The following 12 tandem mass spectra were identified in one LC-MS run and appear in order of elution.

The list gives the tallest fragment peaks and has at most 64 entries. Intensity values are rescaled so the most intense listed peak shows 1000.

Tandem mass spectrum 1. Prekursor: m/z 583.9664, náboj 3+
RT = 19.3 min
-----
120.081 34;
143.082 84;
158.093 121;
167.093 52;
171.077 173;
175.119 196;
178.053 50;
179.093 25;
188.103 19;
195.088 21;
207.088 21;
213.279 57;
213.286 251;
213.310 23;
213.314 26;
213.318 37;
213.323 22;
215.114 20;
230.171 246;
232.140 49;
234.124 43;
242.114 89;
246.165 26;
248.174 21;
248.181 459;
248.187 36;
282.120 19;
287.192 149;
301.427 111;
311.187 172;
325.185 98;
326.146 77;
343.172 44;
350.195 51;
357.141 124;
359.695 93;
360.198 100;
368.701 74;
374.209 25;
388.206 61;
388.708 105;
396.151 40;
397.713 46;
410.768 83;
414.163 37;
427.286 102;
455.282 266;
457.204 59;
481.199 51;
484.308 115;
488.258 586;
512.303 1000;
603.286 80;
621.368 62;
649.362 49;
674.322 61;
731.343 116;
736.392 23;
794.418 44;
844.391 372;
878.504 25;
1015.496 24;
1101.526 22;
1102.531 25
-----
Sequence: [TMT6plex]-GPAGHSGLP[Oxidation]GADGAQGR (prob. 0.90)
Bonds covered: 13 of 16
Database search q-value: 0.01
Protein match: Collagen type V alpha 3 chain (Col5a3, Q9JLI2)
Annotation:
143.082: int(P[Oxidation]G-CO)
158.093: y1-NH3
167.093: int(GH-CO)
171.077: int(P[Oxidation]G)
175.119: y1
195.088: int(GH)
215.114: y2-NH3
230.171: cleaved tag
232.140: y2
242.114: int(P[Oxidation]GA)
282.120: int(GHS)
287.192: b1
325.185: b5++
343.172: y3-NH3
357.141: int(P[Oxidation]GAD)
359.695: b6-H2O++
360.198: y3
368.701: b6++
388.206: b7-H2O++
414.163: int(P[Oxidation]GADG)
427.286: a3
455.282: b3
484.308: a4
488.258: y5
512.303: b4
603.286: y6
621.368: a5
649.362: b5
674.322: y7
731.343: y8
736.392: b6
844.391: y9
1101.526: y12
1102.531: y12 isotope

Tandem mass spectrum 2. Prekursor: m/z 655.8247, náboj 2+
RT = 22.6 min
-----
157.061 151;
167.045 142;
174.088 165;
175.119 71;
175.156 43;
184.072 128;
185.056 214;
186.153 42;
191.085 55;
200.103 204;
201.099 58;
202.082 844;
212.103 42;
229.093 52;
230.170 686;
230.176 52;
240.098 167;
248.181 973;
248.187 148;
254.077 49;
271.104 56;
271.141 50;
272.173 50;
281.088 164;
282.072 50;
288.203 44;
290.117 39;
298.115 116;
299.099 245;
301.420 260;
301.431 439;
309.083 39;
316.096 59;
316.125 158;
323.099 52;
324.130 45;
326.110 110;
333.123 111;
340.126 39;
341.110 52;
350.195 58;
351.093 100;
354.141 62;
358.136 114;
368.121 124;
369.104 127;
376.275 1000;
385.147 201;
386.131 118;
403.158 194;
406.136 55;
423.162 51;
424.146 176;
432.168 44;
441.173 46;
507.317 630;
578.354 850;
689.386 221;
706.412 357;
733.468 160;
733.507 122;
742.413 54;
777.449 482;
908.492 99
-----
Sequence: SNNSMAQAMK[TMT6plex] (prob. 0.99)
Bonds covered: 8 of 9
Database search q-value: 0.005
Protein match: Charged multivesicular body protein 2a (Chmp2a, Q9DB34)
Annotation:
174.088: a2
184.072: b2-H2O
185.056: b2-NH3
200.103: int(AQ)
201.099: int(NN-CO)
202.082: b2
229.093: int(NN)
230.170: cleaved tag
271.141: int(AQA)
290.117: int(SMA)
298.115: b3-H2O
299.099: b3-NH3
316.125: b3
333.123: int(NSM)
376.275: y1
385.147: b4-H2O
386.131: b4-NH3
403.158: b4
507.317: y2
578.354: y3
689.386: y4-NH3
706.412: y4
777.449: y5
908.492: y6

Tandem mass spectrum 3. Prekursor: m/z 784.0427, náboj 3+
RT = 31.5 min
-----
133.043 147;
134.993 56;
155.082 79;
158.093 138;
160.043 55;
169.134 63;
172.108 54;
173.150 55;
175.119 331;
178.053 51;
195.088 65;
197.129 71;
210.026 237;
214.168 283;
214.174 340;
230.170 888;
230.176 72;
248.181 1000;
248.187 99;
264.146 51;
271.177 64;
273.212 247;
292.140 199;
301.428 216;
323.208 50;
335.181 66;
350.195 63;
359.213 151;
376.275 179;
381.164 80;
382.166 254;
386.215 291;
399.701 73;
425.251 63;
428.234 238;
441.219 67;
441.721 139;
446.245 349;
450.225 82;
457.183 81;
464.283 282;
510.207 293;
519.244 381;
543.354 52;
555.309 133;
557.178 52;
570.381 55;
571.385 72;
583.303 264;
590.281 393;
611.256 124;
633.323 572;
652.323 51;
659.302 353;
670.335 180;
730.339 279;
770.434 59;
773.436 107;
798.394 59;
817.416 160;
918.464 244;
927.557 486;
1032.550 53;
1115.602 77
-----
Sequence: [TMT6plex]-SEHSQTMC[Carbamidomethyl]QLTSQNEALR isolated at M+1 (prob. 0.90)
Bonds covered: 8 of 17
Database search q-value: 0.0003
Protein match: GRIP and coiled-coil domain-containing protein 2 (Gcc2, Q8CHG3)
Annotation:
133.043: immonium C(cam)
158.093: y1-NH3
175.119: y1
230.170: cleaved tag
271.177: y2-NH3
399.701: b5++
428.234: b2-H2O
441.219: b6-H2O++
441.721: b6-H2O++ isotope
446.245: b2
450.225: b6++
555.309: a3
583.303: b3
652.323: b4-H2O
670.335: b4
798.394: b5
817.416: y7
918.464: y8

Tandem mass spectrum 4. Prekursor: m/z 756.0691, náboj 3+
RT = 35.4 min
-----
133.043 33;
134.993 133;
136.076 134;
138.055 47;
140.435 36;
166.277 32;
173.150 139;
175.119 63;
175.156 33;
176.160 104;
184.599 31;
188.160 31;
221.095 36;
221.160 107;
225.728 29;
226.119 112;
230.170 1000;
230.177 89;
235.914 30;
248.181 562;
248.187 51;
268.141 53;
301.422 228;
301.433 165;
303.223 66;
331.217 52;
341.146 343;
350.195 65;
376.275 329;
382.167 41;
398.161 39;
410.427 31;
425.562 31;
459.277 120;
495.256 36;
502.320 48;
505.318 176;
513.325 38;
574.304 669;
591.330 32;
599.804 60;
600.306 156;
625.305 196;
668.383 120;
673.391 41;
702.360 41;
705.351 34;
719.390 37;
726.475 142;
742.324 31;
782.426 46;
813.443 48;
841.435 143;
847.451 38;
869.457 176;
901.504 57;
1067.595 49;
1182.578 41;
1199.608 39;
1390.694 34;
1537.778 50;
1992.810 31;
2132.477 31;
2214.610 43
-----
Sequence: [TMT6plex]-TQDQRPQDVVSNYEK[TMT6plex] isolated at M+1 (prob. 0.99)
Bonds covered: 10 of 14
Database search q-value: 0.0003
Protein match: Mitochondria-eating protein (Spata18, Q0P557)
Annotation:
136.076: immonium Y
230.170: cleaved tag
303.223: a1
331.217: b1
341.146: int(PQD)
376.275: y1
459.277: b2
505.318: y2
574.304: b3
599.804: b8++
600.306: b8++ isotope
668.383: y3
702.360: b4
782.426: y4
841.435: b5-NH3
869.457: y5
1067.595: y7
1390.694: y10-NH3

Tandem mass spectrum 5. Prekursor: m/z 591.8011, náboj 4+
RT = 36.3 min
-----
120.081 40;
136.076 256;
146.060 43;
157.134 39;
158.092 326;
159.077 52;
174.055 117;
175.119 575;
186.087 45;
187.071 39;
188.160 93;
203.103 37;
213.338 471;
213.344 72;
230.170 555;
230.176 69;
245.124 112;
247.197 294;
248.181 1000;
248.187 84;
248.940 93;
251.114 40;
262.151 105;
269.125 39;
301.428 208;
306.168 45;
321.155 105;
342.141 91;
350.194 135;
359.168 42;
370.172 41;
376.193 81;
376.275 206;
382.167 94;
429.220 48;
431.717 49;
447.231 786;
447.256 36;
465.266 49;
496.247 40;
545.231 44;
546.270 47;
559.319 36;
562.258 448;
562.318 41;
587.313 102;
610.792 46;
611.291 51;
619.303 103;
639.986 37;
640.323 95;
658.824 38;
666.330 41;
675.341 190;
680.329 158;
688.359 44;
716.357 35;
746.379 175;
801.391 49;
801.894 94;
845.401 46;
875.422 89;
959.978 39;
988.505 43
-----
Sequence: [TMT6plex]-W[Dioxidation]REEQTERLEALDANSR (prob. 0.90)
Bonds covered: 12 of 16
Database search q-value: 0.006
Protein match: Clathrin light chain A (Clta, O08585)
Annotation:
158.092: y1-NH3
159.077: int(DA-CO)
175.119: y1
186.087: int(AN)
187.071: int(DA)
230.170: cleaved tag
245.124: y2-NH3
262.151: y2
359.168: y3-NH3
376.193: y3
429.220: y4-H2O
431.717: b4++
447.231: y4
545.231: y5-NH3
546.270: b6++
562.258: y5
587.313: b2-NH3
610.792: b7++
611.291: b7++ isotope
639.986: b13+++
675.341: y6
680.329: b8-NH3++
716.357: b3-NH3
746.379: y7
801.391: b10-NH3++
801.894: b10-NH3++ isotope
845.401: b4-NH3
875.422: y8
988.505: y9

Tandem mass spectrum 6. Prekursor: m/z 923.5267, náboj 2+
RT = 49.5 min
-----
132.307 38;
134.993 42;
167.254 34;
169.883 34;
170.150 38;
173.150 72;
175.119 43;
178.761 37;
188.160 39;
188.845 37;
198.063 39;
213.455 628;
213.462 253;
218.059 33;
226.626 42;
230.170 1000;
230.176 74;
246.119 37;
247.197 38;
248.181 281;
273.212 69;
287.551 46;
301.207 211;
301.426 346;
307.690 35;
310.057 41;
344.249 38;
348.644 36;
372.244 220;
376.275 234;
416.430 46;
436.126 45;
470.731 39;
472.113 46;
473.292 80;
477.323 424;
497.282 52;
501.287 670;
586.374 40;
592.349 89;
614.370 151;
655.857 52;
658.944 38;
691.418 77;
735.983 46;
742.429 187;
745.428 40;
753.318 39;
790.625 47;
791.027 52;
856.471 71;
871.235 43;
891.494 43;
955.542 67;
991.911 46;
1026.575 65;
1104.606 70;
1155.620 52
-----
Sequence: [TMT6plex]-AAELQGGVAEVN[Deamidated]TK[TMT6plex] (prob. 0.99)
Bonds covered: 12 of 13
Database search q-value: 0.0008
Protein match: Testis specific 10 (Tsga10, A0A668KLF4)
Annotation:
230.170: cleaved tag
273.212: a1
301.207: b1
344.249: a2
372.244: b2
376.275: y1
473.292: a3
477.323: y2
501.287: b3
586.374: a4
592.349: y3
614.370: b4
691.418: y4
742.429: b5
856.471: b7
891.494: y6
955.542: b8
1026.575: b9
1104.606: y9
1155.620: b10

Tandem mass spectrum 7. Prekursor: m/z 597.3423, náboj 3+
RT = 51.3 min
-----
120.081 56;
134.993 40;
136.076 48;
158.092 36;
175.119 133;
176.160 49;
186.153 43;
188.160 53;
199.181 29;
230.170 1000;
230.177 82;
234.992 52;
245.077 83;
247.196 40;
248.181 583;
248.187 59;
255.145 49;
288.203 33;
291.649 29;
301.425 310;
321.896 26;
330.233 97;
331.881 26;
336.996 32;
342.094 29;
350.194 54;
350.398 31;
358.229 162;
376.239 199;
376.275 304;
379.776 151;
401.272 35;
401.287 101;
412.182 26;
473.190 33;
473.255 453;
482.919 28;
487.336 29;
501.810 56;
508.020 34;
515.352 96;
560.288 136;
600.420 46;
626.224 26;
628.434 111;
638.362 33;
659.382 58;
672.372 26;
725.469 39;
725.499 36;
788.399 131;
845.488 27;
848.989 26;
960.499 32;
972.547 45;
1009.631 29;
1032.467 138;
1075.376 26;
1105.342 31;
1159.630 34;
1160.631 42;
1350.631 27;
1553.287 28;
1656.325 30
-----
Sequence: [TMT6plex]-QN[Deamidated]SLDEDLIRK[TMT6plex] (prob. 0.99)
Bonds covered: 6 of 10
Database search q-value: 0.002
Protein match: Ubiquitin-like modifier-activating enzyme 1 (Uba1, Q02053)
Annotation:
230.170: cleaved tag
330.233: a1
358.229: b1
376.275: y1
379.776: y4++
473.190: int(LDED)
473.255: b2
501.810: y6++
515.352: y2-NH3
560.288: b3
628.434: y3-NH3
659.382: y9++
788.399: b5
1032.467: b7

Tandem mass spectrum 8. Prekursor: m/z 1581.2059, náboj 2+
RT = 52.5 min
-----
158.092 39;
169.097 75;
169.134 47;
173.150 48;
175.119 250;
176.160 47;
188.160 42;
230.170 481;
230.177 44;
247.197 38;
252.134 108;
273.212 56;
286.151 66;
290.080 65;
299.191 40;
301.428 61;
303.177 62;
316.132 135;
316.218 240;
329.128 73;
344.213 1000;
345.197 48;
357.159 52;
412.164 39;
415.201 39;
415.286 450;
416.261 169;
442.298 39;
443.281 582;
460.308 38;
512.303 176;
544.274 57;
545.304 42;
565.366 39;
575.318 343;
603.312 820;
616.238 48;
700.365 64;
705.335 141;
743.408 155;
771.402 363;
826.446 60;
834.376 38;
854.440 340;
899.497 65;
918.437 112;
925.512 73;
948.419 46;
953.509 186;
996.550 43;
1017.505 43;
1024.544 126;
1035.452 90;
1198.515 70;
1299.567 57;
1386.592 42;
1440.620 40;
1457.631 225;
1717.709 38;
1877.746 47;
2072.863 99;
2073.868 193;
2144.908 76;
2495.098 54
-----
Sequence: [TMT6plex]-NVC[Carbamidomethyl]PAM[Oxidation]VAPVC[Carbamidomethyl]GSDASTYSNEC[Carbamidomethyl]ELQR isolated at M+1 (prob. 0.99)
Bonds covered: 20 of 25
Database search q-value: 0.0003
Protein match: Agrin (Agrn, A2ASQ1)
Annotation:
158.092: y1-NH3
169.097: int(PA)
175.119: y1
230.170: cleaved tag
286.151: y2-NH3
290.080: int(EC[Carbamidomethyl])
303.177: y2
316.132: int(PAM[Oxidation])
316.218: a1
329.128: int(C[Carbamidomethyl]PA)
344.213: b1
357.159: int(VC[Carbamidomethyl]P)
415.201: int(PAM[Oxidation]V)
415.286: a2
416.261: y3
443.281: b2
545.304: y4
575.318: a3
603.312: b3
616.238: int(PVC[Carbamidomethyl]GSD)
700.365: b4
705.335: y5
743.408: a5
771.402: b5
834.376: y6
854.440: b6-CH4SO
918.437: b6
948.419: y7
953.509: b7-CH4SO
1017.505: b7
1024.544: b8-CH4SO
1035.452: y8
1198.515: y9
1299.567: y10
1386.592: y11
1457.631: y12
2072.863: y18
2073.868: y18 isotope

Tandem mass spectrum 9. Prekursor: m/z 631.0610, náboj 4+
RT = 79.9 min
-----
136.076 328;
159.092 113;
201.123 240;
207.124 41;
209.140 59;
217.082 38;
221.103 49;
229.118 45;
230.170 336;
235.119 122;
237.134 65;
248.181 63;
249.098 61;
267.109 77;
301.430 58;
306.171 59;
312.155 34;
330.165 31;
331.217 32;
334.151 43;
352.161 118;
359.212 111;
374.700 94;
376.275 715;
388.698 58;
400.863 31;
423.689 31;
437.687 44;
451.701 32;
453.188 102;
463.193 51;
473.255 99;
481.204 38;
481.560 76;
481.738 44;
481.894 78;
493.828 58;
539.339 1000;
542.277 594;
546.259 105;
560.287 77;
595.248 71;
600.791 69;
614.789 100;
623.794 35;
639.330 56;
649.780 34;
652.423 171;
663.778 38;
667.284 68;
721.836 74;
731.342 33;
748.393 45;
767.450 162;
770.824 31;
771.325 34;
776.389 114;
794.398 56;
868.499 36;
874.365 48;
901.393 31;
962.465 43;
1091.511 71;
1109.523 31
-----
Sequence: [TMT6plex]-ENS[Phospho]PHWEHVDLTDIYK[TMT6plex] (prob. 0.95)
Bonds covered: 11 of 15
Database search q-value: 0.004
Protein match: Glutamate receptor ionotropic, NMDA 2B (Grin2b, Q01097)
Annotation:
136.076: immonium Y
159.092: immonium W
201.123: int(DL-CO)
207.124: int(PH-CO)
209.140: int(HV-CO)
217.082: int(TD)
229.118: int(DL)
230.170: cleaved tag
235.119: int(PH)
237.134: int(HV)
249.098: int(EH-H2O)
267.109: int(EH)
312.155: int(DLT-H2O)
330.165: int(DLT)
331.217: a1
352.161: int(HVD)
359.212: b1
376.275: y1
388.698: b5-H3PO4++
437.687: b5++
453.188: int(HWE)
473.255: b2
481.204: int(EHVD)
481.738: b6-H3PO4++
539.339: y2
542.277: b3-H3PO4
546.259: b7-H3PO4++
595.248: b7++
614.789: b8-H3PO4++
639.330: b4-H3PO4
652.423: y3
663.778: b8++
721.836: b10-H3PO4++
767.450: y4
770.824: b10++
771.325: b10++ isotope
776.389: b5-H3PO4
868.499: y5
874.365: b5
962.465: b6-H3PO4
1091.511: b7-H3PO4

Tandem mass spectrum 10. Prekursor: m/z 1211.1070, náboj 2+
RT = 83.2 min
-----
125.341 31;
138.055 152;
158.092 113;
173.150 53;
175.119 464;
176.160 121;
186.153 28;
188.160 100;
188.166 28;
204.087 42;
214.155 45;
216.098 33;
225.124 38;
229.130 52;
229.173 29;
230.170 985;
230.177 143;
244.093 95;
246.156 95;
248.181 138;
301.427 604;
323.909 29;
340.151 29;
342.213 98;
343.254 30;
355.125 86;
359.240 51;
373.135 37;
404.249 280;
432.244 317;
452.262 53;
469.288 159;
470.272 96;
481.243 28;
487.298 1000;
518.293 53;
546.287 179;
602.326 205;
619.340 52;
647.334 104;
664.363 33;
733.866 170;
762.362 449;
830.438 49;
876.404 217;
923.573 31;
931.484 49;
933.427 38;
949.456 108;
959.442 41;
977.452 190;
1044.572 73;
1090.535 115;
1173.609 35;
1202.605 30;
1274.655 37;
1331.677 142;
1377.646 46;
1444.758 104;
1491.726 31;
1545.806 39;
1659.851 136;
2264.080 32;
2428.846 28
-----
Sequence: [TMT6plex]-W[Oxidation]NTDNTLGTEITVEDQLAR (prob. 0.90)
Bonds covered: 17 of 18
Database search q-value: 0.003
Protein match: Non-selective voltage-gated ion channel VDAC1 (Vdac1, Q60932)
Annotation:
158.092: y1-NH3
175.119: y1
216.098: int(NT)
229.130: y2-NH3
230.170: cleaved tag
244.093: int(DQ)
246.156: y2
342.213: y3-NH3
355.125: int(EDQ-H2O)
359.240: y3
373.135: int(EDQ)
404.249: a1
432.244: b1
469.288: y4-H2O
470.272: y4-NH3
487.298: y4
518.293: a2
546.287: b2
602.326: y5
619.340: a3
647.334: b3
762.362: b4
830.438: y7
876.404: b5
931.484: y8
949.456: a6
959.442: b6-H2O
977.452: b6
1044.572: y9
1090.535: b7
1173.609: y10
1274.655: y11
1331.677: y12
1377.646: b10
1444.758: y13
1545.806: y14
1659.851: y15

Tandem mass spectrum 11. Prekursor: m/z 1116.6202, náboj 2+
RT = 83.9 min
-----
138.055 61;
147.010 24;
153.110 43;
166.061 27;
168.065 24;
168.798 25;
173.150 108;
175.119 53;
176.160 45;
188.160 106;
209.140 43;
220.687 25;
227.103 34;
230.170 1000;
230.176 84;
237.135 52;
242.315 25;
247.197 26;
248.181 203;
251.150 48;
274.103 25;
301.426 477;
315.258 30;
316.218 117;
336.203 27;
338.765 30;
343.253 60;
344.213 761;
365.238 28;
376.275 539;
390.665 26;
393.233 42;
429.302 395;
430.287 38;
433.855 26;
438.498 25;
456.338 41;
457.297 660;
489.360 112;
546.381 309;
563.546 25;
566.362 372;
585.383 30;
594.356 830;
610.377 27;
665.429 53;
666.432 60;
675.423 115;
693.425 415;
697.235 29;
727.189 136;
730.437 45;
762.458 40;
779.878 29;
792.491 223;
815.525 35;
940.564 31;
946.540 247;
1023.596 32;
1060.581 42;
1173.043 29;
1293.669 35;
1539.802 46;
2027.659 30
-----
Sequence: [TMT6plex]-NLHVVFTMNPSSEGLK[TMT6plex] isolated at M+1 (prob. 0.99)
Bonds covered: 12 of 15
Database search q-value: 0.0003
Protein match: Cytoplasmic dynein 1 heavy chain 1 (Dync1h1, Q9JHU4)
Annotation:
209.140: int(HV-CO)
230.170: cleaved tag
237.135: int(HV)
251.150: int(LH)
274.103: int(SEG)
316.218: a1
336.203: int(HVV)
344.213: b1
376.275: y1
429.302: a2
457.297: b2
489.360: y2
546.381: y3
566.362: a3
594.356: b3
665.429: a4
666.432: a4 isotope
675.423: y4
693.425: b4
762.458: y5
792.491: b5
946.540: y7
1060.581: y8

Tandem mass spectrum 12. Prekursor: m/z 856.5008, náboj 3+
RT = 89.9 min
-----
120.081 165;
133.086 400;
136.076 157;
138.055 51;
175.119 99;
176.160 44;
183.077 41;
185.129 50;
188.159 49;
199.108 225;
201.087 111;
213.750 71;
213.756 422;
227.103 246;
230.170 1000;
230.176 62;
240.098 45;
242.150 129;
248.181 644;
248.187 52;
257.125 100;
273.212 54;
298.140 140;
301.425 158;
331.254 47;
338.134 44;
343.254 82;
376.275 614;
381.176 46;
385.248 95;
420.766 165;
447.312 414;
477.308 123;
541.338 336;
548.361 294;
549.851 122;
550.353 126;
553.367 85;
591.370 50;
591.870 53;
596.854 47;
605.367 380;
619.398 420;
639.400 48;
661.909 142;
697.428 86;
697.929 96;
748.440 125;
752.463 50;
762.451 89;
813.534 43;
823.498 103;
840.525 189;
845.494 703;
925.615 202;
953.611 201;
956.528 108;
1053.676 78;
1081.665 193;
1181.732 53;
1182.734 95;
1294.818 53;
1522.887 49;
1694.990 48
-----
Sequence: [TMT6plex]-RALQAAIQQLAEAQPEATAK[TMT6plex] isolated at M+1 (prob. 0.99)
Bonds covered: 14 of 19
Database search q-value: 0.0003
Protein match: Stalled ribosome sensor GCN1 (Gcn1, E9PVA8)
Annotation:
183.077: int(AE-H2O)
185.129: int(AL)
199.108: int(PE-CO)
201.087: int(AE)
227.103: int(PE)
230.170: cleaved tag
242.150: int(LQ)
257.125: int(QQ)
298.140: int(PEA)
376.275: y1
385.248: b5++
420.766: b6++
447.312: y2
477.308: b7++
541.338: b8++
548.361: y3
553.367: b3-NH3
596.854: b9-NH3++
605.367: b9++
619.398: y4
661.909: b10++
697.428: b11++
697.929: b11++ isotope
748.440: y5
752.463: b5-NH3
823.498: b6-NH3
840.525: b6
845.494: y6
925.615: a7
953.611: b7
956.528: y7-NH3
1053.676: a8
1081.665: b8
1522.887: b12

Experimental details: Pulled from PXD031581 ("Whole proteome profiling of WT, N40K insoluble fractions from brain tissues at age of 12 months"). Sample: Mus musculus. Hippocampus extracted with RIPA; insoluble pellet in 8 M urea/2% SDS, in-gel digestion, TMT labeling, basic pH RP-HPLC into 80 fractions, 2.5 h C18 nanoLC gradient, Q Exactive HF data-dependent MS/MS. Sample details: run type: fraction series; material: hippocampus; time: 12 months of age; extract: RIPA-insoluble fraction (8 M urea, 2% SDS); tmt mix: wild type and N40K transgenic; fraction: 30. The sample was digested using trypsin. Mass spectrometer Q Exactive HF, fragmentation HCD.